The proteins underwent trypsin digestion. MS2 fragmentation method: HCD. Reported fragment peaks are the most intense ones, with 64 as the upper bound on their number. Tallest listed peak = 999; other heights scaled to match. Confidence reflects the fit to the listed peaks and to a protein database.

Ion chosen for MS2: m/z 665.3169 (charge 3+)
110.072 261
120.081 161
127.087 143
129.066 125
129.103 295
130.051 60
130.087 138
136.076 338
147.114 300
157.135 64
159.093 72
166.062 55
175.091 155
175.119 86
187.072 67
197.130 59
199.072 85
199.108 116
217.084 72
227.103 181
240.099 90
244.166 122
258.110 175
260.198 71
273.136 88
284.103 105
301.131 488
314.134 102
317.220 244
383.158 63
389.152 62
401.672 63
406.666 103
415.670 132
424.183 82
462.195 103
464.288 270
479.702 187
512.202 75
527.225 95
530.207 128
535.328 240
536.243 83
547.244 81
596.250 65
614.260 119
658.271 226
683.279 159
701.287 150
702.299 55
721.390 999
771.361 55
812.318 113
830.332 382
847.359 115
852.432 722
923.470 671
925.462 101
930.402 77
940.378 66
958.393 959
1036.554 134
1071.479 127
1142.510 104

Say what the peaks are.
{"110.072": "Imm-H", "120.081": "Imm-F", "129.103": "y1-H2O+", "130.087": "y1-NH3+", "136.076": "Imm-Y", "147.114": "y1+", "187.072": "int GE", "199.072": "int ES-H2O", "199.108": "int PE-CO", "217.084": "int ES", "227.103": "int PE", "240.099": "int EQ-H2O", "258.110": "int EQ", "260.198": "y2+", "273.136": "a2+", "301.131": "b2+", "314.134": "int PES", "317.220": "y3+", "389.152": "int AMGE", "406.666": "b7-H2O++", "415.670": "b7++", "464.288": "y4+", "479.702": "b8++", "527.225": "b4+", "535.328": "y5+", "536.243": "b9++", "596.250": "b5-H2O+", "614.260": "b5+", "658.271": "int PESSEQ", "683.279": "b6-H2O+", "701.287": "b6+", "721.390": "y7+", "812.318": "b7-H2O+", "830.332": "b7+", "852.432": "y8+", "923.470": "y9+", "930.402": "a8+", "940.378": "b8-H2O+", "958.393": "b8+", "1036.554": "y10+", "1071.479": "b9+", "1142.510": "b10+"}

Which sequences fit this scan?
YHPESSEQLAMGEAFGIK, almost certain, 99%

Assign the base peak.
m/z 721.390: y7+, the last 7 residues (GEAFGIK), charge 1+.

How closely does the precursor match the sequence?
The error is +1.9 ppm, given a calculated m/z of 665.3157.

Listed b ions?
b2, b4, b5, b6, b7, b8, b9 and b10.